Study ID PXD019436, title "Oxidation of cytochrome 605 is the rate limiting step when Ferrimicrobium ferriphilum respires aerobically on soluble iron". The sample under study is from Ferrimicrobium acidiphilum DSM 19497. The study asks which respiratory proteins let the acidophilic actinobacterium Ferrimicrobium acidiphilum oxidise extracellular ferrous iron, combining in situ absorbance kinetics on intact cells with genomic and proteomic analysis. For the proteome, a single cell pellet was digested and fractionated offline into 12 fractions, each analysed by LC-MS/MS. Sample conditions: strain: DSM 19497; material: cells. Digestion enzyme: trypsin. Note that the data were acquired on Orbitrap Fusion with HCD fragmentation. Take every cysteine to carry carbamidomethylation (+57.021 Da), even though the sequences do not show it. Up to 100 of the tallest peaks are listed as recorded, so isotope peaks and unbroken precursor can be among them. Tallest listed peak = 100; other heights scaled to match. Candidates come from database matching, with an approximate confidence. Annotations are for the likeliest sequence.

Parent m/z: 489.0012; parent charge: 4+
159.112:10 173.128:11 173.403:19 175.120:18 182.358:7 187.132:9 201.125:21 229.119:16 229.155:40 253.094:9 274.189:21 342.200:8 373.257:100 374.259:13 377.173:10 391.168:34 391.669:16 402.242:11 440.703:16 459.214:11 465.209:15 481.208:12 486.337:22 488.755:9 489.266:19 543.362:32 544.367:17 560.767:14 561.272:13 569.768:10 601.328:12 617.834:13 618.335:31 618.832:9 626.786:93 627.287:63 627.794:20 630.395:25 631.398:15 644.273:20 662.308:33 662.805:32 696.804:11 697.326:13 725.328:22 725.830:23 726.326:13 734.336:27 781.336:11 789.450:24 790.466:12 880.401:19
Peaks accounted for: y1 (175.120), y2 (274.189), y3 (373.257), y3^2 (187.132), y4 (486.337), y5 (543.362), y6 (630.395), b2 (253.094), b4 (481.208), b5 (644.273), b6 (781.336), b6^2 (391.168), b7 (880.401), b7^2 (440.703), b11^2 (626.786), b12^2 (662.308), b14^2 (734.336), b13-18^2 (696.804), b14-18^2 (725.328), int DL-28 (201.125), int DL (229.119), y3 iso1 (374.259), b6^2 iso1 (391.669), y5 iso1 (544.367), b11^2 iso1 (627.287), b11^2 iso2 (627.794), y6 iso1 (631.398), b12^2 iso1 (662.805), b14-18^2 iso1 (725.830), b14-18^2 iso2 (726.326)
Best match: HDLDYHVLGSDASGIVVR, confident, 99%
Chemical formula: C85H133N25O28
Monoisotopic mass: 1951.9752 Da
Precursor error: +0.3 ppm
Cleavages seen: 12 of 17
Precursor neutral mass: 1951.976 Da